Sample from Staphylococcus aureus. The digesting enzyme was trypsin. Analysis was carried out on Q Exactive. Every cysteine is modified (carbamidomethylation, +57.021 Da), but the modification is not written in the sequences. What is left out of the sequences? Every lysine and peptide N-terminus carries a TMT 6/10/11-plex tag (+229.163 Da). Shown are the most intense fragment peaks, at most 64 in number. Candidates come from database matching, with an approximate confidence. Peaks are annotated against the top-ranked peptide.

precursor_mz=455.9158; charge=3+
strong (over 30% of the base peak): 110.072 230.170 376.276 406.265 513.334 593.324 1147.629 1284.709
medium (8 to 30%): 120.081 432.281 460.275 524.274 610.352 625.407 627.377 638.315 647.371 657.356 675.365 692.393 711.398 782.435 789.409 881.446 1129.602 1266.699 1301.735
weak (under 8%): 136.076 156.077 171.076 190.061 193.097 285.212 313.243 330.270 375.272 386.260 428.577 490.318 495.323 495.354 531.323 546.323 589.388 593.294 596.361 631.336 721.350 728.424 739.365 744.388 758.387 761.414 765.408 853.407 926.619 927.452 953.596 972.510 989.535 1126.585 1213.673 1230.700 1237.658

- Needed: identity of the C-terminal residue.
  Residue: lysine (K).

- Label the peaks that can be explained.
  y1 = 376.28, y2 = 513.33, y3 = 627.38, y4 = 728.42, y6 = 989.54, b2 = 524.27, b3 = 638.32, b4 = 739.37, b5 = 853.41, y2-H2O = 495.32, y3-NH3 = 610.35, y4-NH3 = 711.40, y6-NH3 = 972.51, b2-CH4SO = 460.28, b4-CH4SO = 675.37, b4-H2O = 721.35, b5-CH4SO = 789.41, imm. H = 110.07, imm. F = 120.08, cleaved tag = 230.17

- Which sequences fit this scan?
  M[Oxidation]FNTNHK 0.99